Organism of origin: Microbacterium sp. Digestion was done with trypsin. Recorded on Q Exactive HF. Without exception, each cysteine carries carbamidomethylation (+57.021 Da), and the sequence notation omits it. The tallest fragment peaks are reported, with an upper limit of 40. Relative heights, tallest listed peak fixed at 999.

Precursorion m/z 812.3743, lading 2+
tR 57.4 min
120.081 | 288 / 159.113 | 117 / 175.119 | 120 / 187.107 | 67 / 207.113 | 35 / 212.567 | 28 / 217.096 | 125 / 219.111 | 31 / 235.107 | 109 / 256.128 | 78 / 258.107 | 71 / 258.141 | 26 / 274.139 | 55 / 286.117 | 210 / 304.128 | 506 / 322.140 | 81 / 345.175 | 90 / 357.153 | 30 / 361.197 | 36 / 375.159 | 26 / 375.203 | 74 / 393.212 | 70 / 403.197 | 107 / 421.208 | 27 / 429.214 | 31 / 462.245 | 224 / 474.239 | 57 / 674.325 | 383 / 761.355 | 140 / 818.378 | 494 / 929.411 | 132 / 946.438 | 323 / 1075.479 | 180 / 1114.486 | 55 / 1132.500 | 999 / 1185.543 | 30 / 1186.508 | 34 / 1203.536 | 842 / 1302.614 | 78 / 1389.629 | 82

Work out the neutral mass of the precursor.
Evaluating 2 × (m/z − 1.00728) gives 1622.734 Da.

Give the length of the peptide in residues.
Residues: 15.

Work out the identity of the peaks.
[(175.119, "y(1) +R"), (361.197, "y(2) +W"), (462.245, "y(3) +T"), (674.325, "y(5) +PD"), (761.355, "y(6) +S"), (818.378, "y(7) +G"), (946.438, "y(8) +Q"), (1075.479, "y(9) +E"), (1132.500, "y(10) +G"), (1203.536, "y(11) +A"), (1302.614, "y(12) +V"), (1389.629, "y(13) +S"), (235.107, "b(2) +FS"), (322.140, "b(3) +S"), (421.208, "b(4) +V"), (929.411, "y(8)-NH3"), (1114.486, "y(10)-H2O"), (1186.508, "y(11)-NH3"), (217.096, "b(2)-H2O"), (304.128, "b(3)-H2O"), (403.197, "b(4)-H2O"), (474.239, "b(5)-H2O"), (207.113, "a(2)"), (393.212, "a(4)"), (159.113, "SV-CO internal"), (187.107, "SV internal"), (256.128, "SSV-H2O internal"), (258.107, "EQ internal"), (274.139, "SSV internal"), (345.175, "SSVA internal"), (120.081, "F immonium")]

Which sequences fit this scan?
FSSVAGEQGSPDTWR, probability 0.99

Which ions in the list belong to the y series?
y1, y2, y3, y5, y6, y7, y8, y9, y10, y11, y12 and y13.

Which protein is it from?
Catalase (MTE01_08130, A0A4Y3QK21, Microbacterium testaceum), residues 90 to 104 (shared; other genes: 3).

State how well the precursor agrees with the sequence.
Theoretical m/z 812.3735; mass error +1.0 ppm.

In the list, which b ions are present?
b2, b3 and b4.